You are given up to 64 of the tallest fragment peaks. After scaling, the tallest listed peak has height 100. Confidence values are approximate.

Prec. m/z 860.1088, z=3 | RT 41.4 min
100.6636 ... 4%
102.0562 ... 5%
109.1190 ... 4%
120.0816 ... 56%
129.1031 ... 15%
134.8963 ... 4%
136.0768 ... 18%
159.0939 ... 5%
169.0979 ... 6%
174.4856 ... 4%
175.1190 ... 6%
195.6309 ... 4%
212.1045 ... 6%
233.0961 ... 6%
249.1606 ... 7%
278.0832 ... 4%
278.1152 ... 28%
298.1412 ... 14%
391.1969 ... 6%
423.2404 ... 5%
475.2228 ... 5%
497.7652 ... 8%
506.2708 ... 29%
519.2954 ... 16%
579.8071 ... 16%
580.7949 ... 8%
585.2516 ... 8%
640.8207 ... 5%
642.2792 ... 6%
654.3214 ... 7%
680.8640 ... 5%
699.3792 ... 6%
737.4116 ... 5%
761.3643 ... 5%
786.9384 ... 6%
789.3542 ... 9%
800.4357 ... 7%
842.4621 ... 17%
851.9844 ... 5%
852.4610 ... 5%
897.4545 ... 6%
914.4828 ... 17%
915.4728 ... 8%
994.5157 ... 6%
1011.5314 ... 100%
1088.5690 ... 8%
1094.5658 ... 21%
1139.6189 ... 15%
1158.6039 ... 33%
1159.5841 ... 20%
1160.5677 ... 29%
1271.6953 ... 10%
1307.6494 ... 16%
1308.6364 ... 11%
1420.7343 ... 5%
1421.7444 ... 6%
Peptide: KYNIPAESAEGFLFPNTYLFTR
Match confidence: good
Theoretical neutral mass: 2577.2904 Da | Cleavages seen: 10 of 21 | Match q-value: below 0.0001 | Protein: Endolytic murein transglycosylase (mltG, A0A4V0YQL3) | Precursor neutral mass: 2577.305 Da
Ions assigned: imm E (102.06); imm F (120.08); imm Y (136.08); internal PA (169.10); y1 (175.12); internal PN (212.10); internal YN (278.12); internal PAE (298.14); y3 (423.24); y8-17(2+) (497.77); y8(2+) (506.27); b4 (519.30); y9(2+) (579.81); b11(2+) (580.79); b12(2+) (654.32); y5 (699.38); y6 (800.44); y7-17 (897.45); y7 (914.48); y8-17 (994.52); y8 (1011.53); y9 (1158.60); b11 (1160.57); y10 (1271.70); b12 (1307.65); b13 (1420.73); b13 isotope (1421.74)

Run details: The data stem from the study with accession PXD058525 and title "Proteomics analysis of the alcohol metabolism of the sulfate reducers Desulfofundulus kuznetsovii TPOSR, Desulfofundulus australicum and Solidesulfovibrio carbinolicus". Proteins were proteolysed with trypsin. Note that the data were acquired on Orbitrap Exploris 480 with HCD fragmentation.